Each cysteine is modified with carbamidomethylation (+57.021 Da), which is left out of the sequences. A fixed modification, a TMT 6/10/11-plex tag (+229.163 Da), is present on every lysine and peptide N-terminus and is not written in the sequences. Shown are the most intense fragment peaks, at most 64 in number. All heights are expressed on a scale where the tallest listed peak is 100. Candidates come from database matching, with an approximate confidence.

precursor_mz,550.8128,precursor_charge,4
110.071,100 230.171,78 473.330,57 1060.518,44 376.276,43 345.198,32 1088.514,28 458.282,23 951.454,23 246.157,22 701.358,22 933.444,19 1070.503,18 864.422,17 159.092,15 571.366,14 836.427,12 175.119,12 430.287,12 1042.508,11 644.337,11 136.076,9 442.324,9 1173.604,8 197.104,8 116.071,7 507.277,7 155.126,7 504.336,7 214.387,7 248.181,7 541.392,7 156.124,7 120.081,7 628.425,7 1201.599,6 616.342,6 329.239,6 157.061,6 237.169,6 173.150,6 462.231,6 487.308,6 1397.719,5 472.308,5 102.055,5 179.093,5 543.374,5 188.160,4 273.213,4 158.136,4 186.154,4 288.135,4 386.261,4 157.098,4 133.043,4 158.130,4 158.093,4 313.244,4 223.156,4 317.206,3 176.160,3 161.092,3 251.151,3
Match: YGGHGYSHILTNVVPK, very high
Mods: only the fixed ones; Calculated mass: 2199.2206 Da; Mass error: +0.7 ppm; Matched intensity: 62%; Protein match: N-acetyltaurine hydrolase (PTER, Q96BW5)
Fragment matches:
110.071 → immonium H
230.171 → intact tag
473.330 → y2
1060.518 → a8
376.276 → y1
1088.514 → b8
951.454 → b7
701.358 → b5
933.444 → b7-H2O
1070.503 → b8-H2O
864.422 → b6
836.427 → a6
644.337 → b4
136.076 → immonium Y
1173.604 → a9
507.277 → b3
1201.599 → b9
616.342 → a4
237.169 → y2^2
1397.719 → b11-H2O
223.156 → internal HI-CO
251.151 → internal HI

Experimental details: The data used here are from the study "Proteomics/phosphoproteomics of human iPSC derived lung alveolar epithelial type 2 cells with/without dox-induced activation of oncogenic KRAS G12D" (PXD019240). The biological source of the sample is Homo sapiens. The sample: strain: iPSC line with NKX2-1 GFP and SFTPC tdTomato reporters; material: iPSC-derived alveolar epithelial type 2 cells; genotype: doxycycline-inducible KRAS G12D in AAVS1; extract: whole proteome; tmt mix: doxycycline vs vehicle. Digest: trypsin. The instrument used was Q Exactive HF-X. Charge deconvolution was applied to those fragments whose charge was readable.